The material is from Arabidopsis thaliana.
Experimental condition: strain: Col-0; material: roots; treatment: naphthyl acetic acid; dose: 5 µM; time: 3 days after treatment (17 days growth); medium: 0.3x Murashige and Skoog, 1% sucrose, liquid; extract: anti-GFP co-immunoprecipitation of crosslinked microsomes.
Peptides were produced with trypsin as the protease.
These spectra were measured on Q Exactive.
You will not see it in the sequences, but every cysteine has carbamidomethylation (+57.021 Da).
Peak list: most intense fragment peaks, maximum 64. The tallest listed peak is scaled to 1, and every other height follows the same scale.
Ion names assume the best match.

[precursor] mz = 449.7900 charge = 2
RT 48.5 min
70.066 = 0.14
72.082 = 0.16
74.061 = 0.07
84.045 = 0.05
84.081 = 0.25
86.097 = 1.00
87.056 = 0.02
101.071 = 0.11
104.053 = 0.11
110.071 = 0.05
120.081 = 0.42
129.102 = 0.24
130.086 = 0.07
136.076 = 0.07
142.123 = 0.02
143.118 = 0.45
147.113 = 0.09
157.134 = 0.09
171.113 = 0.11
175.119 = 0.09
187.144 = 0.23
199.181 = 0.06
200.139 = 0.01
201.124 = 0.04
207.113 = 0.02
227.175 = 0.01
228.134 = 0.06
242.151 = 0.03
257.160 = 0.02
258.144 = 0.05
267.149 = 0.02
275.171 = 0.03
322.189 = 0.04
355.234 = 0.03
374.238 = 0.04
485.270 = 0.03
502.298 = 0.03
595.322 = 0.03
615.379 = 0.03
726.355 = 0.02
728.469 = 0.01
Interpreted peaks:
72.082: immonium V
84.045: immonium Q-17
84.081: immonium K-17
86.097: immonium L/I
101.071: immonium Q
129.102: y1-18
130.086: y1-17
143.118: a2
147.113: y1
171.113: b2
199.181: int LL-28
200.139: int QV-28
227.175: int LL
228.134: int QV
242.151: int IQ
257.160: y2-18
258.144: y2-17
275.171: y2
355.234: int LIQ
374.238: y3
485.270: y4-17
502.298: y4
615.379: y5
728.469: y6
Plausible peptides:
#1 GLLIQVQK (0.99)
Molecular formula: C41H75N11O11; Precursor error: +0.8 ppm; Intensity explained: 66%; Stretches of unproven order: G1-L2